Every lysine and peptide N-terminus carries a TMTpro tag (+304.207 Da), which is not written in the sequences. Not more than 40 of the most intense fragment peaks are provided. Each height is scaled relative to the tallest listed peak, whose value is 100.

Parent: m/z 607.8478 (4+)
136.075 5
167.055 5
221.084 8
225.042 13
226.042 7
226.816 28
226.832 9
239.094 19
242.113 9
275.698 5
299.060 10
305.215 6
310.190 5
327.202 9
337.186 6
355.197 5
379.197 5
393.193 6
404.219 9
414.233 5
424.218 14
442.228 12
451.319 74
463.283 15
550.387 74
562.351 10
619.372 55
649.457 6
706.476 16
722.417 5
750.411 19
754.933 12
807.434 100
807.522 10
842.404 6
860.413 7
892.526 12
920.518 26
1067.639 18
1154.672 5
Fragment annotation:
  807.434 b6
  451.319 y1
  550.387 y2
  619.372 b4
  920.518 b7
  750.411 b5
  1067.639 y7
  706.476 y4
  463.283 b2
  754.933 y12^2
  892.526 a7
  442.228 internal PGSIS
  562.351 b3
  807.522 y5
  242.113 internal PGS
  305.215 tag ion
  649.457 y3
  275.698 y2^2
  722.417 a5
  355.197 internal IPGS
  1154.672 y8
  136.075 imm. Y
Best hit: GTVGMGIPGSISPYTGVVK [near certain, 99%]
Molecular formula: C97[13C]14H184N22[15N]4O31S | Error: -2.9 ppm | Explained intensity: 74% | Bonds covered: 13 of 18 | Measured neutral mass: 2427.362 Da | Order not fixed by the main ion series: G1-T2, P8-I11, P13-Y14

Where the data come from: Proteolytic enzyme: trypsin. Mass spectrometer: Orbitrap Fusion Lumos.